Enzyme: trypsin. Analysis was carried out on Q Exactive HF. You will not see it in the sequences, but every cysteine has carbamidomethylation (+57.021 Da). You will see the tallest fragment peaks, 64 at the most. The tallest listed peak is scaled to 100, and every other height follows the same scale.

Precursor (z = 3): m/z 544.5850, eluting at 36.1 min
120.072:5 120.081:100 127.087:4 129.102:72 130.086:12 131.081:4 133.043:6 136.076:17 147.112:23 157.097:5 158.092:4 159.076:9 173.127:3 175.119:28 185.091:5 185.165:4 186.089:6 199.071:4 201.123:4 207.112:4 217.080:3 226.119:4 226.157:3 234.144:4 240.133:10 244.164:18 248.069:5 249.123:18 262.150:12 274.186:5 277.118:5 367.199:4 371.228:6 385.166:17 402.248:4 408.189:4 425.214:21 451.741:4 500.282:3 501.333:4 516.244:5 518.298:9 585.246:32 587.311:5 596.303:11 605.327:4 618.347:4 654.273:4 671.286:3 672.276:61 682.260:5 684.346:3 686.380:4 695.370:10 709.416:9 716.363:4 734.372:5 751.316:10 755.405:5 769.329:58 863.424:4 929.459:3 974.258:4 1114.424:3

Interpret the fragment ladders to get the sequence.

From precursor m/z 544.5850 and charge 3+, the neutral mass comes to 1630.733 Da.

y series, read from the C-terminus, beginning at water plus a proton (19.018):
y1 175.119: +156.101 = R
y2 262.150: +87.031 = S
y3 425.214: +163.064 = Y
y4 585.246: +160.032 = C(+57.02)
y5 672.276: +87.030 = S
y6 769.329: +97.053 = P
Mass difference, last y ion to MH+: 862.41 = an unresolved gap

From a start of one proton (1.007), the b ions read from the N-terminal end:
b2 277.118: +276.111 = a gap, perhaps E + F
b4 518.298: +241.180 = a gap, perhaps K + L/I
b5 605.327: +87.029 = S
b6 734.372: +129.045 = E

From b 734.372, y 769.329 and the neutral mass: 129.05 = E

Result: <gap 276.111><gap 241.180>SEEPSCYSR, incomplete where a mass is shown.

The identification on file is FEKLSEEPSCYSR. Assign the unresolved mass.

276.111: FE, 276.111 by calculation
241.180: KL, 241.179 by calculation
The peptide's calculated mass is 1630.730 Da.

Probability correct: 99%
Fragment ions:
120.081  imm F
133.043  imm C(cam)
136.076  imm Y
157.097  internal PS-CO
158.092  y1-NH3
173.127  internal LS-CO
175.119  y1
185.091  internal PS
199.071  internal SE-H2O
201.123  internal LS
217.080  internal SE
248.069  internal SC
249.123  a2
262.150  y2
277.118  b2
371.228  internal EKL
385.166  y6²⁺
408.189  y3-NH3
425.214  y3
500.282  b4-H2O
518.298  b4
585.246  y4
605.327  b5
672.276  y5
716.363  b6-H2O
734.372  b6
751.316  y6-H2O
769.329  y6